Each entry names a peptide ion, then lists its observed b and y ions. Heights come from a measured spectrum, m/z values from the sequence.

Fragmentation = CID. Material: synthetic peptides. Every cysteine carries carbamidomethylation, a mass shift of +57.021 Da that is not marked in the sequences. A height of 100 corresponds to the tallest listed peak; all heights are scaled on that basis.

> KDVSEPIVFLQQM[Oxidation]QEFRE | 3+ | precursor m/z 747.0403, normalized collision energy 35
BEGIN PEAKS
1) pic 244.129 intensité 2 = b2
2) pic 304.162 intensité 44 = y2
3) pic 328.666 intensité 2 = b6 2+
4) pic 343.198 intensité 2 = b3
5) pic 428.187 intensité 3 = y6 2+
6) pic 430.230 intensité 3 = b4
7) pic 434.742 intensité 6 = b8 2+
8) pic 451.230 intensité 44 = y3
9) pic 492.216 intensité 11 = y7 2+
10) pic 508.277 intensité 19 = b9 2+
11) pic 556.245 intensité 18 = y8 2+
12) pic 559.272 intensité 24 = b5
13) pic 564.819 intensité 34 = b10 2+
14) pic 580.273 intensité 27 = y4
15) pic 612.788 intensité 19 = y9 2+
16) pic 628.848 intensité 23 = b11 2+
17) pic 656.325 intensité 5 = b6
18) pic 686.322 intensité 27 = y10 2+
19) pic 692.877 intensité 60 = b12 2+
20) pic 708.331 intensité 35 = y5
21) pic 735.856 intensité 16 = y11 2+
22) pic 766.395 intensité 26 = b13 2+
23) pic 769.409 intensité 19 = b7
24) pic 792.398 intensité 10 = y12 2+
25) pic 830.424 intensité 31 = b14 2+
26) pic 840.924 intensité 29 = y13 2+
27) pic 855.367 intensité 29 = y6
28) pic 868.477 intensité 48 = b8
29) pic 894.945 intensité 77 = b15 2+
30) pic 905.446 intensité 10 = y14 2+
31) pic 948.962 intensité 3 = y15 2+
32) pic 968.480 intensité 100 = b16 2+
33) pic 983.425 intensité 39 = y7
34) pic 998.496 intensité 3 = y16 2+
35) pic 1015.546 intensité 39 = b9
36) pic 1046.530 intensité 74 = b17 2+
37) pic 1056.009 intensité 6 = y17 2+
38) pic 1111.484 intensité 19 = y8
39) pic 1128.630 intensité 18 = b10
40) pic 1224.568 intensité 6 = y9
41) pic 1256.688 intensité 8 = b11
42) pic 1371.636 intensité 3 = y10
43) pic 1384.747 intensité 2 = b12
END PEAKS

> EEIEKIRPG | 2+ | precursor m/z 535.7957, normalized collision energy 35
BEGIN PEAKS
1) pic 173.092 intensité 20 = y2
2) pic 259.092 intensité 30 = b2
3) pic 329.193 intensité 80 = y3
4) pic 372.177 intensité 10 = b3
5) pic 406.753 intensité 100 = y7 2+
6) pic 442.277 intensité 90 = y4
7) pic 449.753 intensité 20 = b7 2+
8) pic 471.274 intensité 40 = y8 2+
9) pic 501.219 intensité 20 = b4
10) pic 570.372 intensité 80 = y5
11) pic 699.415 intensité 70 = y6
12) pic 742.398 intensité 10 = b6
13) pic 812.499 intensité 30 = y7
14) pic 898.499 intensité 30 = b7
END PEAKS

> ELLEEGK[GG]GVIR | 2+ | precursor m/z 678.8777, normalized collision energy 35
BEGIN PEAKS
1) pic 243.134 intensité 27 = b2
2) pic 288.203 intensité 25 = y2
3) pic 343.719 intensité 1 = y5 2+
4) pic 356.218 intensité 15 = b3
5) pic 372.230 intensité 10 = y6 2+
6) pic 387.271 intensité 7 = y3
7) pic 436.751 intensité 8 = y7 2+
8) pic 444.293 intensité 63 = y4
9) pic 457.235 intensité 5 = b7 2+
10) pic 485.261 intensité 15 = b4
11) pic 485.746 intensité 7 = b8 2+
12) pic 501.272 intensité 18 = y8 2+
13) pic 557.814 intensité 100 = y9 2+
14) pic 591.822 intensité 1 = b10 2+
15) pic 614.303 intensité 29 = b5
16) pic 671.325 intensité 8 = b6
17) pic 686.431 intensité 12 = y5
18) pic 743.452 intensité 83 = y6
19) pic 872.495 intensité 62 = y7
20) pic 913.463 intensité 20 = b7
21) pic 970.484 intensité 3 = b8
22) pic 1001.537 intensité 52 = y8
23) pic 1069.552 intensité 16 = b9
24) pic 1114.621 intensité 16 = y9
25) pic 1182.636 intensité 19 = b10
26) pic 1227.706 intensité 2 = y10
END PEAKS

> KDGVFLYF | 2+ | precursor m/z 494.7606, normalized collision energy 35
BEGIN PEAKS
1) pic 166.086 intensité 41 = y1
2) pic 244.129 intensité 2 = b2
3) pic 329.150 intensité 45 = y2
4) pic 400.219 intensité 17 = b4
5) pic 412.221 intensité 22 = b7 2+
6) pic 442.234 intensité 7 = y3
7) pic 547.287 intensité 11 = b5
8) pic 589.302 intensité 18 = y4
9) pic 660.372 intensité 52 = b6
10) pic 823.435 intensité 100 = b7
END PEAKS

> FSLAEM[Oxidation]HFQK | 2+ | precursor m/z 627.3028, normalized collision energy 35
BEGIN PEAKS
1) pic 235.108 intensité 10 = b2
2) pic 275.171 intensité 9 = y2
3) pic 348.192 intensité 11 = b3
4) pic 353.671 intensité 1 = y5 2+
5) pic 418.192 intensité 5 = y6 2+
6) pic 419.229 intensité 9 = b4
7) pic 422.240 intensité 31 = y3
8) pic 453.711 intensité 23 = y7 2+
9) pic 490.221 intensité 1 = b8 2+
10) pic 510.253 intensité 100 = y8 2+
11) pic 548.271 intensité 7 = b5
12) pic 554.250 intensité 54 = b9 2+
13) pic 559.299 intensité 29 = y4
14) pic 695.307 intensité 5 = b6
15) pic 706.334 intensité 41 = y5
16) pic 832.366 intensité 21 = b7
17) pic 835.377 intensité 64 = y6
18) pic 906.414 intensité 71 = y7
19) pic 979.434 intensité 23 = b8
20) pic 1019.498 intensité 18 = y8
21) pic 1106.530 intensité 4 = y9
22) pic 1107.493 intensité 38 = b9
END PEAKS

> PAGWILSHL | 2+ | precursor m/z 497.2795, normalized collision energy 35
BEGIN PEAKS
1) pic 169.097 intensité 23 = b2
2) pic 226.119 intensité 15 = b3
3) pic 269.161 intensité 18 = y2
4) pic 356.193 intensité 35 = y3
5) pic 384.724 intensité 48 = y6 2+
6) pic 412.198 intensité 52 = b4
7) pic 413.235 intensité 10 = y7 2+
8) pic 431.732 intensité 93 = b8 2+
9) pic 448.753 intensité 1 = y8 2+
10) pic 469.277 intensité 98 = y4
11) pic 525.282 intensité 30 = b5
12) pic 582.361 intensité 71 = y5
13) pic 638.366 intensité 27 = b6
14) pic 725.398 intensité 8 = b7
15) pic 768.440 intensité 13 = y6
16) pic 825.462 intensité 100 = y7
17) pic 862.457 intensité 27 = b8
18) pic 896.499 intensité 25 = y8
END PEAKS

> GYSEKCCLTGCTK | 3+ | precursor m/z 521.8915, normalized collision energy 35
BEGIN PEAKS
1) pic 221.092 intensité 12 = b2
2) pic 283.634 intensité 4 = y5 2+
3) pic 308.124 intensité 2 = b3
4) pic 340.176 intensité 2 = y6 2+
5) pic 408.191 intensité 3 = y3
6) pic 420.191 intensité 3 = y7 2+
7) pic 437.167 intensité 3 = b4
8) pic 443.165 intensité 25 = b7 2+
9) pic 465.213 intensité 20 = y4
10) pic 500.206 intensité 32 = y8 2+
11) pic 550.231 intensité 7 = b9 2+
12) pic 564.254 intensité 7 = y9 2+
13) pic 565.262 intensité 3 = b5
14) pic 566.260 intensité 42 = y5
15) pic 628.775 intensité 9 = y10 2+
16) pic 658.757 intensité 5 = b11 2+
17) pic 672.291 intensité 100 = y11 2+
18) pic 679.344 intensité 6 = y6
19) pic 725.292 intensité 2 = b6
20) pic 885.323 intensité 1 = b7
END PEAKS

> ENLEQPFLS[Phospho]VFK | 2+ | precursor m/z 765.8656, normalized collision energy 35
BEGIN PEAKS
1) pic 244.093 intensité 15 = b2
2) pic 294.181 intensité 14 = y2
3) pic 357.177 intensité 5 = b3
4) pic 393.250 intensité 3 = y3
5) pic 459.230 intensité 2 = y7 2+
6) pic 486.219 intensité 6 = b4
7) pic 560.248 intensité 19 = y4
8) pic 587.781 intensité 12 = y9 2+
9) pic 614.278 intensité 23 = b5
10) pic 644.323 intensité 11 = y10 2+
11) pic 673.332 intensité 9 = y5
12) pic 701.344 intensité 16 = y11 2+
13) pic 711.331 intensité 7 = b6
14) pic 820.400 intensité 10 = y6
15) pic 858.399 intensité 4 = b7
16) pic 917.453 intensité 100 = y7
17) pic 971.483 intensité 9 = b8
18) pic 1045.512 intensité 14 = y8
19) pic 1174.554 intensité 11 = y9
20) pic 1237.550 intensité 1 = b10
21) pic 1287.638 intensité 22 = y10
22) pic 1384.618 intensité 2 = b11
END PEAKS

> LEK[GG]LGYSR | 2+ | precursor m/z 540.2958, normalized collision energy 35
BEGIN PEAKS
1) pic 175.119 intensité 4 = y1
2) pic 243.134 intensité 14 = b2
3) pic 262.151 intensité 15 = y2
4) pic 328.192 intensité 2 = b5 2+
5) pic 419.233 intensité 90 = y6 2+
6) pic 425.214 intensité 17 = y3
7) pic 453.240 intensité 1 = b7 2+
8) pic 482.236 intensité 100 = y4
9) pic 483.754 intensité 82 = y7 2+
10) pic 485.272 intensité 56 = b3
11) pic 595.320 intensité 84 = y5
12) pic 598.356 intensité 39 = b4
13) pic 655.377 intensité 8 = b5
14) pic 818.441 intensité 10 = b6
15) pic 837.458 intensité 52 = y6
16) pic 905.473 intensité 3 = b7
17) pic 966.500 intensité 3 = y7
END PEAKS

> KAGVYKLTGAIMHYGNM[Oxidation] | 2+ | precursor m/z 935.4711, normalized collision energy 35
BEGIN PEAKS
1) pic 356.229 intensité 8 = b4
2) pic 500.181 intensité 20 = y4
3) pic 519.293 intensité 10 = b5
4) pic 612.281 intensité 4 = y11 2+
5) pic 637.240 intensité 27 = y5
6) pic 647.388 intensité 20 = b6
7) pic 685.884 intensité 18 = b13 2+
8) pic 757.860 intensité 12 = y13 2+
9) pic 760.472 intensité 24 = b7
10) pic 767.416 intensité 59 = b14 2+
11) pic 768.280 intensité 35 = y6
12) pic 795.927 intensité 12 = b15 2+
13) pic 807.394 intensité 6 = y14 2+
14) pic 835.905 intensité 27 = y15 2+
15) pic 852.948 intensité 57 = b16 2+
16) pic 861.519 intensité 37 = b8
17) pic 871.424 intensité 100 = y16 2+
18) pic 881.364 intensité 29 = y7
19) pic 918.541 intensité 33 = b9
20) pic 952.402 intensité 10 = y8
21) pic 989.578 intensité 24 = b10
22) pic 1009.423 intensité 24 = y9
23) pic 1102.662 intensité 47 = b11
24) pic 1110.471 intensité 37 = y10
25) pic 1223.555 intensité 27 = y11
26) pic 1233.702 intensité 39 = b12
27) pic 1351.650 intensité 14 = y12
28) pic 1370.761 intensité 45 = b13
29) pic 1514.713 intensité 14 = y13
30) pic 1533.825 intensité 10 = b14
END PEAKS

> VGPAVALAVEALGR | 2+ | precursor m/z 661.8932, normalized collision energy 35
BEGIN PEAKS
1) pic 232.140 intensité 14 = y2
2) pic 325.187 intensité 12 = b4
3) pic 345.224 intensité 10 = y3
4) pic 416.262 intensité 28 = y4
5) pic 424.255 intensité 32 = b5
6) pic 450.269 intensité 3 = y9 2+
7) pic 495.293 intensité 24 = b6
8) pic 545.304 intensité 32 = y5
9) pic 583.848 intensité 68 = y12 2+
10) pic 608.377 intensité 35 = b7
11) pic 612.359 intensité 8 = y13 2+
12) pic 644.373 intensité 52 = y6
13) pic 679.414 intensité 26 = b8
14) pic 715.410 intensité 64 = y7
15) pic 778.482 intensité 21 = b9
16) pic 828.494 intensité 50 = y8
17) pic 899.531 intensité 100 = y9
18) pic 907.525 intensité 18 = b10
19) pic 978.562 intensité 13 = b11
20) pic 998.599 intensité 21 = y10
21) pic 1069.636 intensité 3 = y11
22) pic 1091.646 intensité 21 = b12
23) pic 1148.667 intensité 4 = b13
24) pic 1166.689 intensité 1 = y12
END PEAKS

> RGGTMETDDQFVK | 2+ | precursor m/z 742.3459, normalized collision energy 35
BEGIN PEAKS
1) pic 246.181 intensité 6 = y2
2) pic 367.169 intensité 2 = b7 2+
3) pic 372.199 intensité 3 = b4
4) pic 393.250 intensité 7 = y3
5) pic 424.682 intensité 3 = b8 2+
6) pic 426.709 intensité 1 = y7 2+
7) pic 482.195 intensité 6 = b9 2+
8) pic 491.230 intensité 2 = y8 2+
9) pic 503.239 intensité 10 = b5
10) pic 521.308 intensité 25 = y4
11) pic 546.225 intensité 7 = b10 2+
12) pic 607.274 intensité 2 = y10 2+
13) pic 619.759 intensité 20 = b11 2+
14) pic 632.282 intensité 12 = b6
15) pic 635.785 intensité 2 = y11 2+
16) pic 636.335 intensité 20 = y5
17) pic 664.295 intensité 4 = y12 2+
18) pic 669.293 intensité 10 = b12 2+
19) pic 733.330 intensité 100 = b7
20) pic 751.362 intensité 2 = y6
21) pic 848.357 intensité 37 = b8
22) pic 852.410 intensité 9 = y7
23) pic 963.384 intensité 56 = b9
24) pic 981.452 intensité 1 = y8
25) pic 1091.442 intensité 29 = b10
26) pic 1238.511 intensité 26 = b11
27) pic 1327.583 intensité 4 = y12
28) pic 1337.579 intensité 28 = b12
END PEAKS

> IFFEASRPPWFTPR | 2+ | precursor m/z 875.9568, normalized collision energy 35
BEGIN PEAKS
1) pic 261.160 intensité 2 = b2
2) pic 272.172 intensité 3 = y2
3) pic 373.219 intensité 2 = y3
4) pic 408.228 intensité 2 = b3
5) pic 450.740 intensité 3 = y7 2+
6) pic 520.288 intensité 3 = y4
7) pic 528.791 intensité 3 = y8 2+
8) pic 537.271 intensité 3 = b4
9) pic 572.307 intensité 2 = y9 2+
10) pic 608.308 intensité 34 = b5
11) pic 616.317 intensité 1 = b10 2+
12) pic 672.346 intensité 3 = y11 2+
13) pic 689.851 intensité 2 = b11 2+
14) pic 695.340 intensité 2 = b6
15) pic 706.367 intensité 2 = y5
16) pic 740.375 intensité 2 = b12 2+
17) pic 745.881 intensité 6 = y12 2+
18) pic 803.420 intensité 6 = y6
19) pic 819.415 intensité 6 = y13 2+
20) pic 851.441 intensité 60 = b7
21) pic 900.473 intensité 100 = y7
22) pic 948.494 intensité 2 = b8
23) pic 1214.643 intensité 1 = y10
24) pic 1231.626 intensité 6 = b10
25) pic 1378.694 intensité 8 = b11
26) pic 1479.742 intensité 13 = b12
27) pic 1576.795 intensité 2 = b13
END PEAKS

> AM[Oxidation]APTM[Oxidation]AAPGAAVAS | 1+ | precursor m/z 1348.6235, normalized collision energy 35
BEGIN PEAKS
1) pic 488.217 intensité 4 = b5
2) pic 572.304 intensité 48 = y7
3) pic 635.253 intensité 3 = b6
4) pic 643.341 intensité 8 = y8
5) pic 706.290 intensité 10 = b7
6) pic 714.378 intensité 3 = y9
7) pic 777.327 intensité 55 = b8
8) pic 874.380 intensité 3 = b9
9) pic 931.401 intensité 4 = b10
10) pic 1002.438 intensité 32 = b11
11) pic 1059.514 intensité 25 = y12
12) pic 1073.475 intensité 35 = b12
13) pic 1130.551 intensité 21 = y13
14) pic 1172.544 intensité 91 = b13
15) pic 1243.581 intensité 100 = b14
END PEAKS